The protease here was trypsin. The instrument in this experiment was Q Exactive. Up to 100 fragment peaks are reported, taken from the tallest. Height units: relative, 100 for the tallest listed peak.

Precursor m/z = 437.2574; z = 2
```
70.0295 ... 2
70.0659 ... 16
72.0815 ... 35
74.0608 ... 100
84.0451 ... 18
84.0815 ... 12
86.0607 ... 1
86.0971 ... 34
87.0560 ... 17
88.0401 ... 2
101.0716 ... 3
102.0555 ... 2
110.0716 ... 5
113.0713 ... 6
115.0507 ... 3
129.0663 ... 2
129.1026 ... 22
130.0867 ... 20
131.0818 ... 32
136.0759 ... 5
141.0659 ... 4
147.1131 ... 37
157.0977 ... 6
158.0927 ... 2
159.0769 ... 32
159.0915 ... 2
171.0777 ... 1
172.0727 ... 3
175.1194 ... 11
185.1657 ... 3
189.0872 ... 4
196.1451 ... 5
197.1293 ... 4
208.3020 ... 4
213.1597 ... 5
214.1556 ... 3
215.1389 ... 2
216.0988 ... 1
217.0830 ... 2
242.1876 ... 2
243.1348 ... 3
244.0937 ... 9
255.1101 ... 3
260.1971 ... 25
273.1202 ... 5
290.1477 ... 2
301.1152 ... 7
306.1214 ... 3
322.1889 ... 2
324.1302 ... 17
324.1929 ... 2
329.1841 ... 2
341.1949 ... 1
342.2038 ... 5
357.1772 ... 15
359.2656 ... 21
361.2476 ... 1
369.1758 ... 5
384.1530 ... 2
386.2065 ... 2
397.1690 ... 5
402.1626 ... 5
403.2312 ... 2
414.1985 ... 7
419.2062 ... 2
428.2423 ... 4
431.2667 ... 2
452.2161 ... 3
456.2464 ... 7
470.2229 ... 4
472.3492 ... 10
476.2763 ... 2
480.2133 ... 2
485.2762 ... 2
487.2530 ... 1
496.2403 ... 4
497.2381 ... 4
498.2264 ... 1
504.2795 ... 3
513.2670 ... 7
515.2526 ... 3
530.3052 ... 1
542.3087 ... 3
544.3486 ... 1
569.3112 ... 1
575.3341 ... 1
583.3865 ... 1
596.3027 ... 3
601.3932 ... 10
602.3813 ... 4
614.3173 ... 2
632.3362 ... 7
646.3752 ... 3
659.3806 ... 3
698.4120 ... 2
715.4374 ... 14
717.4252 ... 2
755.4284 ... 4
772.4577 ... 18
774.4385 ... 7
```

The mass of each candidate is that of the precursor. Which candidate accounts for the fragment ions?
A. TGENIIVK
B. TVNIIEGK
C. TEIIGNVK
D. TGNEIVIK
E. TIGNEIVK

Candidate D, TGNEIVIK. How many b and y ions match? 8 for A, 3 for B, 2 for C, 12 for D and 7 for E.

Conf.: very strong, 99%
What each peak is: 72.0815 immonium V | 74.0608 a1 | 84.0451 immonium E-H2O | 84.0815 immonium K-NH3 | 86.0971 immonium L/I | 87.0560 immonium N | 102.0555 immonium E | 129.1026 y1-H2O | 130.0867 y1-NH3 | 131.0818 a2 | 141.0659 b2-H2O | 147.1131 y1 | 159.0769 b2 | 172.0727 GN internal | 185.1657 IV-CO internal | 213.1597 IV internal | 215.1389 EI-CO internal | 216.0988 NE-CO internal | 242.1876 y2-H2O | 243.1348 EI internal | 244.0937 NE internal | 255.1101 b3-H2O | 260.1971 y2 | 273.1202 b3 | 301.1152 GNE internal | 324.1929 EIV-H2O internal | 342.2038 EIV internal | 357.1772 NEI internal | 359.2656 y3 | 384.1530 b4-H2O | 402.1626 b4 | 414.1985 GNEI internal | 456.2464 NEIV internal | 472.3492 y4 | 487.2530 a5 | 497.2381 b5-H2O | 515.2526 b5 | 583.3865 y5-H2O | 596.3027 b6-H2O | 601.3932 y5 | 614.3173 b6 | 698.4120 y6-NH3 | 715.4374 y6 | 755.4284 y7-NH3 | 772.4577 y7